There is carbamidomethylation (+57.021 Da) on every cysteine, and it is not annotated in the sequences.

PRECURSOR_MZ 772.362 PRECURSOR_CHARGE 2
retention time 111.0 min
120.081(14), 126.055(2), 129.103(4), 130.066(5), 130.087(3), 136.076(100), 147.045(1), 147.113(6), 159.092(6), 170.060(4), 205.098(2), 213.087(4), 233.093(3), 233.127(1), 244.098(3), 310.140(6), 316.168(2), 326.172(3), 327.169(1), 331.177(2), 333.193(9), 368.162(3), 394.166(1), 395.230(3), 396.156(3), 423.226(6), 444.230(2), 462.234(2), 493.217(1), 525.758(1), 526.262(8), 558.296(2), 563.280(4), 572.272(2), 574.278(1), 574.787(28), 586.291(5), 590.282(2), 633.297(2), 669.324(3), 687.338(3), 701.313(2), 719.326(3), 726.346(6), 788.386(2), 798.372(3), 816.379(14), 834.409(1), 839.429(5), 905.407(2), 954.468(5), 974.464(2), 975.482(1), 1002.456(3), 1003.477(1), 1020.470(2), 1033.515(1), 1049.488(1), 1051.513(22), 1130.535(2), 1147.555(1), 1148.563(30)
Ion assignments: 147.113 -> y1 +K, 333.193 -> y2 +W, 462.234 -> y3 +E, 563.280 -> y4 +T, 726.346 -> y5 +Y, 839.429 -> y6 +I, 954.468 -> y7 +D, 1051.513 -> y8 +P, 526.262 -> y8++, 1148.563 -> y9 +P, 574.787 -> y9++, 233.093 -> b2 +[+27.9949]-GF, 396.156 -> b3 +Y, 493.217 -> b4 +P, 129.103 -> y1-H2O, 130.087 -> y1-NH3, 316.168 -> y2-NH3, 444.230 -> y3-H2O, 1033.515 -> y8-H2O, 205.098 -> a2, 368.162 -> a3, 213.087 -> internal-PD, 310.140 -> internal-PPD, 326.172 -> internal-PDI, 423.226 -> internal-PPDI, 586.291 -> internal-PPDIY, 590.282 -> internal-PDIYT, 687.338 -> internal-PPDIYT, 719.326 -> internal-PDIYTE, 120.081 -> immonium F, 136.076 -> immonium Y, 159.092 -> immonium W
First choice: [+27.9949]-GFYPPDIYTEWK (85%)
Modified residues: formylation on the N-terminus
Chemical formula: C76H98N14O21
Theoretical neutral mass: 1542.7031 Da
Bond coverage: 10 of 11
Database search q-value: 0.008
Observed mass: 1542.709 Da
Residues the ladder does not order: G1-F2

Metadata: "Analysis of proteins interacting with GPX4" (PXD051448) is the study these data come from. Biological source: Homo sapiens. Recorded for this sample: strain: HEK293T; material: cell lysate; genotype: overexpression of Flag-GPX4; extract: anti-Flag immunoprecipitation. Enzyme: trypsin. Fragmentation was carried out by HCD, with LTQ Orbitrap as the instrument.